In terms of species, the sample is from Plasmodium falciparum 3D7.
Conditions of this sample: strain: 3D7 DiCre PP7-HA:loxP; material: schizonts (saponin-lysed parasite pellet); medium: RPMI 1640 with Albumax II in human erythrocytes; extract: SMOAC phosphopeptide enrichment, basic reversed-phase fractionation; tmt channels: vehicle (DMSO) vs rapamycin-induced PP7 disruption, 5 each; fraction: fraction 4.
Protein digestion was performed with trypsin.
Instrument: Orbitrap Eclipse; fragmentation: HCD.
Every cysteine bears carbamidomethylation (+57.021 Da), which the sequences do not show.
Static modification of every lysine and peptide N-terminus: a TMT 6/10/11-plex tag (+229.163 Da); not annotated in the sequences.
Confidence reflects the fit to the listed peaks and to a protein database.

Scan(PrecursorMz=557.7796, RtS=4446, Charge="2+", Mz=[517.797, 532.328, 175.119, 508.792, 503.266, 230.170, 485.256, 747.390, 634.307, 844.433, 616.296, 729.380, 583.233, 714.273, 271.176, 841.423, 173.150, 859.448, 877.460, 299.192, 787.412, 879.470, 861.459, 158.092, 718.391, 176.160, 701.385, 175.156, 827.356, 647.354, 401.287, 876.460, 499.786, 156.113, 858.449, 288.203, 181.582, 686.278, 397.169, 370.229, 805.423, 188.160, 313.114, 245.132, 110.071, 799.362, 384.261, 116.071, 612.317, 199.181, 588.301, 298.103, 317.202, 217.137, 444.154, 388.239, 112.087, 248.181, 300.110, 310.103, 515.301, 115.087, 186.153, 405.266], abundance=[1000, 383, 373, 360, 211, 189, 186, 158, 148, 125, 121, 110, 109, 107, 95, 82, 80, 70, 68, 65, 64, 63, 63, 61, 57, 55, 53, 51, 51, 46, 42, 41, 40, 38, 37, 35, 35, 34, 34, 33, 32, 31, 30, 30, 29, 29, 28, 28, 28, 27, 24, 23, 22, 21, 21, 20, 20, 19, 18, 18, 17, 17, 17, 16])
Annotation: y1+ = 175.119, y2+ = 288.203, y3+ = 401.287, y4+ = 532.328, y5+ = 647.354, y6+ = 718.391, b1+ = 397.169, b3+ = 583.233, b4+ = 714.273, b5+ = 827.356, y1-NH3+ = 158.092, y2-NH3+ = 271.176, y3-NH3+ = 384.261, y4-NH3+ = 515.301, b2-H3PO4+ = 370.229, b3-H3PO4+ = 485.256, b4-H3PO4+ = 616.296, b5-H3PO4+ = 729.380, a4+ = 686.278, a5+ = 799.362, precursor-H3PO4++ = 508.792, internal ML-CO = 217.137, internal ML = 245.132, immonium R-NH3 = 112.087, tag ion = 230.170
Top candidate: S(ph)ADMLIR [99%]
Precursor error: -0.9 ppm | Matched intensity: 46% | Bonds covered: 6 of 6 | Source protein: Metacaspase-2 (MCA2, Q8IL84) | Order not shown by the fragments: none